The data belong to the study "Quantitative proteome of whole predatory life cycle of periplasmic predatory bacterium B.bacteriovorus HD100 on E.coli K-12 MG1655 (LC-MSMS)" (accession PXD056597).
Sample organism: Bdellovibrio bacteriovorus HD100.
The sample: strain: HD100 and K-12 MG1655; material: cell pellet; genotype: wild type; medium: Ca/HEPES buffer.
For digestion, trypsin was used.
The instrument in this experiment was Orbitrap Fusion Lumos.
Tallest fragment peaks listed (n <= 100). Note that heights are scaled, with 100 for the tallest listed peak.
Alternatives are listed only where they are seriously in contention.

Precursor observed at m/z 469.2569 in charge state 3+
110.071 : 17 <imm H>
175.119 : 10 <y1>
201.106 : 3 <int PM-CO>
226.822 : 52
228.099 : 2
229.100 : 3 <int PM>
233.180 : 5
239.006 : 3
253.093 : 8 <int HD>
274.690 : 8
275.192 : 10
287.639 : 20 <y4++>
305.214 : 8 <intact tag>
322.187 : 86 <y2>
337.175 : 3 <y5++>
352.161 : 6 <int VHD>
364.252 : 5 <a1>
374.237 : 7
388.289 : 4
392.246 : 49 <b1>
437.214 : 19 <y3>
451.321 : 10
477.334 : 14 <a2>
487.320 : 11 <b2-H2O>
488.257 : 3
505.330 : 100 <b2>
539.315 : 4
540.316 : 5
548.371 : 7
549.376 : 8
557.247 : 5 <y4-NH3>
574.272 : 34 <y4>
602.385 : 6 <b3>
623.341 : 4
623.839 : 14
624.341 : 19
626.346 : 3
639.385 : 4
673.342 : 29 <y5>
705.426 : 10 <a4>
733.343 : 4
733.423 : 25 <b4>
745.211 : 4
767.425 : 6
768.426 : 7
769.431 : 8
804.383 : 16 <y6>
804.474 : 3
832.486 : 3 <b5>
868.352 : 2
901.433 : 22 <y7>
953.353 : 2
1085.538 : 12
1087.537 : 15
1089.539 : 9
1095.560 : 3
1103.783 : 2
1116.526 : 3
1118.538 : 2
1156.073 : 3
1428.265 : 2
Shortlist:
- [+304.2071]-SLPMVHDFR, probability 99%
Elemental formula: C57[13C]7H101N15[15N]2O16S | Calculated monoisotopic mass: 1404.7508 Da | Share of listed intensity explained: 66% | Cleavages seen: 8 of 8 | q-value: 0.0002 | Source protein: EcxA zinc-binding domain-containing protein (Bd3137, Q6MIL8) | Organism: Bdellovibrio bacteriovorus | Order taken from the database: none